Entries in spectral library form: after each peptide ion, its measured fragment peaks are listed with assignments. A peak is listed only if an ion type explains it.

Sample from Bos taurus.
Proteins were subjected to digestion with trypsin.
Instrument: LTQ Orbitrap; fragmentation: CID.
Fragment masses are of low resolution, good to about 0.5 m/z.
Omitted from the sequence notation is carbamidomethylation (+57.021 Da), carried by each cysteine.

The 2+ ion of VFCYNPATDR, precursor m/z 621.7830
1. 247.15 ... 7 <b2>
2. 391.47 ... 9 <y3>
3. 407.04 ... 21 <b3>
4. 489.78 ... 18 <y8-H2O++>
5. 498.74 ... 88 <y8++>
6. 559.33 ... 91 <y5>
7. 560.23 ... 6 <y5 M+1>
8. 570.34 ... 11 <b4>
9. 572.51 ... 24 <y9++>
10. 667.35 ... 11 <b5-NH3>
11. 673.48 ... 54 <y6>
12. 835.57 ... 8 <b7-NH3>
13. 836.57 ... 90 <y7>
14. 996.55 ... 100 <y8>
15. 997.69 ... 10 <y8 M+1>
Estimated probability: 0.99